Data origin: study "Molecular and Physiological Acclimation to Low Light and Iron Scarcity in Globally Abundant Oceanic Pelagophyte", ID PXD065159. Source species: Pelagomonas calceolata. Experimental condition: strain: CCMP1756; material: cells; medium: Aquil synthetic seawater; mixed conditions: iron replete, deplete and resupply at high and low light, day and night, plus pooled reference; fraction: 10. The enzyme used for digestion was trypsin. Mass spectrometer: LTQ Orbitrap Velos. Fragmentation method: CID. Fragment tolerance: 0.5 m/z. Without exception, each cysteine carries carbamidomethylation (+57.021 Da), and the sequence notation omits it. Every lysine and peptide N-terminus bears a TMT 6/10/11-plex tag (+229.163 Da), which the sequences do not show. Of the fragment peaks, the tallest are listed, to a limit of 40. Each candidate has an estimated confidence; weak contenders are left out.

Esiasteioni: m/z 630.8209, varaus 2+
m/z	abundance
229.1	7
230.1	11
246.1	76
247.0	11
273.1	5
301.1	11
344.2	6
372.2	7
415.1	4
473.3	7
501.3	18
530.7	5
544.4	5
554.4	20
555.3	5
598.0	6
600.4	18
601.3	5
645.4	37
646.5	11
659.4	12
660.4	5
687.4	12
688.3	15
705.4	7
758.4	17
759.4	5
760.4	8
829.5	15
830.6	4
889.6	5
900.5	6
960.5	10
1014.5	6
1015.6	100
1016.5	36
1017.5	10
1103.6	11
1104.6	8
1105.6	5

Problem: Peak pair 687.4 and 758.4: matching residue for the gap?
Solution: The distance between the peaks is 71.0, which fits the residue mass of alanine (A), 71.0.

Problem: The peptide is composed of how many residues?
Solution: Residue count: 11.

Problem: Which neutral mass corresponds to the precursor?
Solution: With 1.00728 as the proton mass, (m/z − 1.00728) × 2 = 1259.627 Da.

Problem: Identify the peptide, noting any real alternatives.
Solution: AAEDAAAADAR (confident, 99%)

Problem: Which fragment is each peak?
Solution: 229.1 y2-NH3; 246.1 y2; 273.1 a1; 301.1 b1; 372.2 b2; 415.1 y4-NH3; 473.3 a3; 501.3 b3; 645.4 y7; 646.5 y7 M+1; 659.4 a5; 687.4 b5; 758.4 b6; 759.4 b6 M+1; 760.4 y8; 829.5 b7; 830.6 b7 M+1; 900.5 b8; 960.5 y10; 1015.6 b9; 1016.5 b9 M+1

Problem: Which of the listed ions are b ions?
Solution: b1, b2, b3, b5, b6, b7, b8 and b9.

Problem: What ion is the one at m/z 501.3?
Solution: Assignment for m/z 501.3: b3, i.e. the first 3 residues (AAE), charge 1+.

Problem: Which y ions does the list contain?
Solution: y2, y7, y8 and y10.